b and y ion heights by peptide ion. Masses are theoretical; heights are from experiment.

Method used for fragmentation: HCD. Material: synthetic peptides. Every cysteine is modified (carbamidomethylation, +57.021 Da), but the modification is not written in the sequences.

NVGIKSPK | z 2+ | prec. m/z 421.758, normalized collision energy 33
147.113;200(y1)  214.119;387(b2)  230.150;15(y4++)  271.140;344(b3)  384.224;88(b4)  459.293;565(y4)
572.377;138(y5)  629.398;999(y6)  728.466;167(y7)

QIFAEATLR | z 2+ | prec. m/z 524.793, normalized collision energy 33
175.119;117(y1)  242.150;79(b2)  288.203;32(y2)  389.218;16(b3)  389.251;69(y3)  404.222;16(y7++)
460.288;312(y4)  589.330;361(y5)  660.367;474(y6)  807.436;999(y7)  920.520;42(y8)

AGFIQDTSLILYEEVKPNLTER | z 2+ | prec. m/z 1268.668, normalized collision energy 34
175.119;387(y1)  276.134;461(b3)  389.218;176(b4)  405.209;72(y3)  518.293;115(y4)  729.389;999(y6)
857.484;263(y7)  956.552;322(y8)  1085.595;272(y9)  1214.638;361(y10)  1377.701;595(y11)  1490.785;724(y12)
1603.869;446(y13)  1716.953;104(y14)  1803.985;206(y15)  1905.000;118(b17)  1905.033;118(y16)

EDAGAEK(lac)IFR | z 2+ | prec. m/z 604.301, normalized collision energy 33
175.119;862(y1)  245.077;356(b2)  322.187;530(y2)  382.719;53(y5++)  418.237;77(y6++)  435.271;475(y3)
444.173;37(b5)  635.388;650(y4)  764.430;868(y5)  835.467;407(y6)  892.489;999(y7)  963.526;484(y8)
1078.553;101(y9)

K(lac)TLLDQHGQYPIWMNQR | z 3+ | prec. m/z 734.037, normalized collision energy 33
175.119;289(y1)  302.171;254(b2)  303.178;56(y2)  415.255;135(b3)  417.220;129(y3)  472.742;55(y7++)
483.256;39(b8++)  528.339;30(b4)  547.285;56(b9++)  548.261;179(y4)  628.817;28(b10++)  643.366;32(b5)
715.343;93(y11++)  734.340;556(y5)  779.373;33(y12++)  836.886;70(y13++)  847.424;160(y6)  893.428;180(y14++)
908.484;41(b7)  944.477;999(y7)  949.970;205(y15++)  1000.494;130(y16++)  1093.564;98(b9)  1107.540;318(y8)
1235.599;116(y9)  1256.627;85(b10)  1292.620;403(y10)  1429.679;67(y11)

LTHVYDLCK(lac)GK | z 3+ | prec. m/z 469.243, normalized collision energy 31
147.113;300(y1)  202.629;33(y3++)  204.134;396(y2)  215.139;52(b2)  307.668;10(b5++)  352.198;514(b3)
365.182;318(b6++)  404.250;999(y3)  421.724;88(b7++)  451.266;329(b4)  596.295;62(y9++)  614.330;131(b5)
646.819;14(y10++)  729.357;805(b6)  842.441;209(b7)

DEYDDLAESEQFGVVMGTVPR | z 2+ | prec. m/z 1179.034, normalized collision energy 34
175.119;394(y1)  245.077;784(b2)  272.172;999(y2)  371.240;252(y3)  408.140;265(b3)  523.167;141(b4)
529.309;548(y5)  638.194;182(b5)  660.342;694(y12++)  660.350;694(y6)  751.278;68(b6)  759.418;711(y7)
822.315;102(b7)  858.487;137(y8)  915.508;714(y9)  951.358;65(b8)  1062.576;528(y10)  1190.635;485(y11)
1319.678;304(y12)  1406.710;833(y13)  1535.752;523(y14)  1606.789;532(y15)

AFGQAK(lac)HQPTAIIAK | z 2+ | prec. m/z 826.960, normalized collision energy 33
147.113;534(y1)  218.150;999(y2)  219.113;312(b2)  276.134;66(b3)  331.234;619(y3)  404.193;188(b4)
444.318;151(y4)  470.735;66(b8++)  475.230;140(b5)  489.790;71(y9++)  515.355;98(y5)  569.786;240(b10++)
589.848;58(y10++)  605.304;428(b11++)  625.367;91(y11++)  661.846;154(b12++)  675.346;168(b6)  713.456;732(y7)
717.907;155(y13++)  791.441;74(y14++)  812.405;381(b7)  841.514;137(y8)  940.464;947(b8)  978.573;475(y9)
1138.564;117(b10)  1178.689;182(y10)  1209.601;443(b11)  1249.726;166(y11)  1322.685;507(b12)  1434.806;49(y13)
1435.769;250(b13)  1506.806;99(b14)

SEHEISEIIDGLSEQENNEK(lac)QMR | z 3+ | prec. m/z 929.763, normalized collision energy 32
175.119;846(y1)  217.082;305(b2)  306.159;458(y2)  317.671;20(y4++)  342.153;46(b6++)  354.141;213(b3)
434.218;483(y3)  463.217;143(b8++)  483.183;535(b4)  496.235;60(y7++)  596.267;547(b5)  605.783;109(b11++)
624.786;15(y9++)  634.334;568(y4)  683.299;133(b6)  689.307;15(y10++)  705.841;154(b13++)  763.377;428(y5)
789.365;62(y12++)  812.342;638(b7)  877.420;306(y6)  925.426;999(b8)  988.473;45(y16++)  991.463;470(y7)
1012.956;23(b18++)  1038.510;196(b9)  1120.505;598(y8)  1153.537;128(b10)  1177.535;54(b20++)  1210.559;410(b11)
1248.564;281(y9)  1323.643;168(b12)  1377.606;98(y10)  1410.675;32(b13)  1464.638;417(y11)  1634.744;34(y13)

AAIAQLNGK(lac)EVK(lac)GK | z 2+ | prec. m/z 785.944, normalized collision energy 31
143.081;102(b2)  147.113;199(y1)  204.134;715(y2)  256.166;999(b3)  327.203;487(b4)  404.250;589(y3)
455.261;313(b5)  470.267;19(b9++)  502.275;447(y8++)  503.319;357(y4)  558.817;41(y9++)  568.345;96(b6)
584.322;26(b11++)  622.846;51(y10++)  632.361;320(y5)  658.364;82(y11++)  682.388;43(b7)  684.380;55(b12++)
739.410;69(b8)  832.477;174(y6)  889.499;468(y7)  939.526;7(b9)  1003.542;879(y8)  1068.568;38(b10)
1116.626;545(y9)  1167.637;16(b11)  1244.684;260(y10)  1315.722;306(y11)  1367.753;4(b12)  1428.806;15(y12)